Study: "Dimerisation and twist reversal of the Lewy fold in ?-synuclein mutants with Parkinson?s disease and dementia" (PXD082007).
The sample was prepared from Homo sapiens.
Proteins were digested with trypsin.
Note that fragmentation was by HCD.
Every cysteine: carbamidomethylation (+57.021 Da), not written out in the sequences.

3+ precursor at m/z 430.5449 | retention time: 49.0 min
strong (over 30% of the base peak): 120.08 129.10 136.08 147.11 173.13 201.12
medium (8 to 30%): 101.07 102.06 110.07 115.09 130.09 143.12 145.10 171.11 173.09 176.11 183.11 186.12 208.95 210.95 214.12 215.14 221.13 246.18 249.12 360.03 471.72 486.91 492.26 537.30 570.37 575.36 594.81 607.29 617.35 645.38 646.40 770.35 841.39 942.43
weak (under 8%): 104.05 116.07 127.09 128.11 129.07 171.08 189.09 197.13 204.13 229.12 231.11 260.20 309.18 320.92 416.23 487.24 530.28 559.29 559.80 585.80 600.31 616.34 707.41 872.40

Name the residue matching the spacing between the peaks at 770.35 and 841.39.
Gap 71.04: alanine (A), residue mass 71.04.

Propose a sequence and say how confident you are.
{"FTVTAYDCGKK": "99%"}

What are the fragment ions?
120.08 F immonium, 129.10 y1-H2O, 130.09 y1-NH3, 136.08 Y immonium, 147.11 y1, 221.13 a2, 231.11 b2-H2O, 249.12 b2, 471.72 y8++, 492.26 y4, 607.29 y5, 770.35 y6, 841.39 y7, 942.43 y8